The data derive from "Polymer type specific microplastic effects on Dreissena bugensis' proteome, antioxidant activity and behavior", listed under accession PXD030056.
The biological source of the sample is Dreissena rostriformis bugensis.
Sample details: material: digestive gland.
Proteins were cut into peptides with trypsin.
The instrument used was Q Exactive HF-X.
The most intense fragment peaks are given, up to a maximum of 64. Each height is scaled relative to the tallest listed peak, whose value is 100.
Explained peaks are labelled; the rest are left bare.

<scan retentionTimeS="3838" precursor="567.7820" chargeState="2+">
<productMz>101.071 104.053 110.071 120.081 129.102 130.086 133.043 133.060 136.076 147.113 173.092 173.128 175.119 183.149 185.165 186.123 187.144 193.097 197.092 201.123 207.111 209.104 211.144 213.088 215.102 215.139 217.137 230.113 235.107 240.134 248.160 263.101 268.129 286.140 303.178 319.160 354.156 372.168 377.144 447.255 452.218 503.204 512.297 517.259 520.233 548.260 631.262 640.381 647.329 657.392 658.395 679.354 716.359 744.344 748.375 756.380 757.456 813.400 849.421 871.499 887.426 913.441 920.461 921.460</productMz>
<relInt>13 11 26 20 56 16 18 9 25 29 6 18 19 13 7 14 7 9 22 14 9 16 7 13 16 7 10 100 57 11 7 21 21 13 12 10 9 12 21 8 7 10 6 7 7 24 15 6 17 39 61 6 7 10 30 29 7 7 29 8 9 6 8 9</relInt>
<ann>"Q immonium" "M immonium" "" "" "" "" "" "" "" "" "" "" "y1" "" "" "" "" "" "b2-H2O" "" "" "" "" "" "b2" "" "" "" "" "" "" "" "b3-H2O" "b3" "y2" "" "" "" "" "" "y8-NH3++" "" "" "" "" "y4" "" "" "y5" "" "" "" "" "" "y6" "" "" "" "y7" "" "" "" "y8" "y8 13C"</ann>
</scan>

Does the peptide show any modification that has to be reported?
Yes, record acetylation on the N-terminus.

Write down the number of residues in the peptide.
10 amino acid residues.

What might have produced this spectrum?
[Acetyl]-ATATTVNMQR
Reliability: 99%

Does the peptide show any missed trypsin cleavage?
Count: 0.